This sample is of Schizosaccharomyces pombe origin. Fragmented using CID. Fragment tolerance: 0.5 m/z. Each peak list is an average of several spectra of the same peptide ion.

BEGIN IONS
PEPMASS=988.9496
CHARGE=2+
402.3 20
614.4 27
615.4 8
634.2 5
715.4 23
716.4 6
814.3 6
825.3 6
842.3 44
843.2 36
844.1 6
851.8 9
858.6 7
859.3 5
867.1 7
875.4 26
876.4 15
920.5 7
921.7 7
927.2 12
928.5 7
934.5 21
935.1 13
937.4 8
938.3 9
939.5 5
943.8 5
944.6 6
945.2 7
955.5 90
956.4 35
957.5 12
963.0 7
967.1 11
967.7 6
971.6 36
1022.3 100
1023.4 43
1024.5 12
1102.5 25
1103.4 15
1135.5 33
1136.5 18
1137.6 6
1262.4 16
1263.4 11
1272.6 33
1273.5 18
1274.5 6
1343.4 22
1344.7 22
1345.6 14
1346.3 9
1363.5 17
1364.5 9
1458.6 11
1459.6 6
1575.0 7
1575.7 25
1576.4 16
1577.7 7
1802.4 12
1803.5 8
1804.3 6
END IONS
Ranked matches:
* FQQDDAHIFC(+57.02)TPDQVR, probability 99%
Mods: carbamidomethylation on C10
Chemical formula: C85H125N25O28S
Bond coverage: 10 of 15
Species: Schizosaccharomyces pombe
Residues the ladder does not order: F1-Q2, Q3-D4, P12-D13, Q14-R16
Fragment assignments: 1022.3: y8, 955.5: b8, 842.3: b7, 1023.4: y8 isotope, 956.4: b8 isotope, 1135.5: y9, 1272.6: y10, 614.4: y5, 875.4: y7, 1575.7: b13, 1102.5: b9, 715.4: y6, 1343.4: y11, 402.3: y3, 1273.5: y10 isotope, 1136.5: y9 isotope, 1363.5: b11, 1262.4: b10, 1103.4: b9 isotope, 876.4: y7 isotope, 1263.4: b10 isotope, 1458.6: y12, 938.3: b8-NH3, 851.8: y14++, 1364.5: b11 isotope, 937.4: b8-H2O, 615.4: y5 isotope, 1459.6: y12 isotope, 825.3: b7-NH3, 814.3: a7, 716.4: y6 isotope, 634.2: b5